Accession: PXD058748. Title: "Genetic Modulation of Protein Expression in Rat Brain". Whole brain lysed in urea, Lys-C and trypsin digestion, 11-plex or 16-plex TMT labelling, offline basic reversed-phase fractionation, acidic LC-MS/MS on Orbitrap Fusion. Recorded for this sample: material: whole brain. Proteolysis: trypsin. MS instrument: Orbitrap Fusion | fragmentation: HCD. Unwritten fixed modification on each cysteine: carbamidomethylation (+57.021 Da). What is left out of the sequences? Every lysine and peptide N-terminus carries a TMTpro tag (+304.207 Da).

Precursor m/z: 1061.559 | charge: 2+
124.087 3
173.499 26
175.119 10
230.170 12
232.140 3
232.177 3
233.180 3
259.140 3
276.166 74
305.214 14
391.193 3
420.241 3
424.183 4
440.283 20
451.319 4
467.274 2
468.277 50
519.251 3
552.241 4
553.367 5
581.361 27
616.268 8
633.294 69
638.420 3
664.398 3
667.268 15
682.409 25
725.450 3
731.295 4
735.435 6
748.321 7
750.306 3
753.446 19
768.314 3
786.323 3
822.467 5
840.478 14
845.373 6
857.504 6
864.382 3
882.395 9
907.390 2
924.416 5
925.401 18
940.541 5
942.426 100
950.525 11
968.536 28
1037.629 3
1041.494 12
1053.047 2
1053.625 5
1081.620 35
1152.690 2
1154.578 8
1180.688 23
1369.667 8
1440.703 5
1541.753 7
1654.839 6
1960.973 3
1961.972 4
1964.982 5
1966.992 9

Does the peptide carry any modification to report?
No modification to report.

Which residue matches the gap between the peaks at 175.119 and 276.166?
The step is 101.047; threonine (T) has residue mass 101.048 and matches it.

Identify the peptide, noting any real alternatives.
YLTASQLVPPDNQDTR
Confidence in the match: near certain

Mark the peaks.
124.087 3 n/a
173.499 26 n/a
175.119 10 y1
230.170 12 n/a
232.140 3 n/a
232.177 3 n/a
233.180 3 n/a
259.140 3 y2-NH3
276.166 74 y2
305.214 14 whole tag
391.193 3 y3
420.241 3 n/a
424.183 4 PPDN internal
440.283 20 a1
451.319 4 n/a
467.274 2 n/a
468.277 50 b1
519.251 3 y4
552.241 4 PPDNQ internal
553.367 5 a2
581.361 27 b2
616.268 8 y5-NH3
633.294 69 y5
638.420 3 n/a
664.398 3 b3-H2O
667.268 15 PPDNQD internal
682.409 25 b3
725.450 3 a4
731.295 4 y6-NH3
735.435 6 b4-H2O
748.321 7 y6
750.306 3 n/a
753.446 19 b4
768.314 3 n/a
786.323 3 n/a
822.467 5 b5-H2O
840.478 14 b5
845.373 6 y7
857.504 6 n/a
864.382 3 n/a
882.395 9 n/a
907.390 2 n/a
924.416 5 y8-H2O
925.401 18 y8-NH3
940.541 5 a6
942.426 100 y8
950.525 11 b6-H2O
968.536 28 b6
1037.629 3 n/a
1041.494 12 y9
1053.047 2 parent-NH3^2
1053.625 5 a7
1081.620 35 b7
1152.690 2 a8
1154.578 8 y10
1180.688 23 b8
1369.667 8 y12
1440.703 5 y13
1541.753 7 y14
1654.839 6 y15
1960.973 3 n/a
1961.972 4 n/a
1964.982 5 n/a
1966.992 9 n/a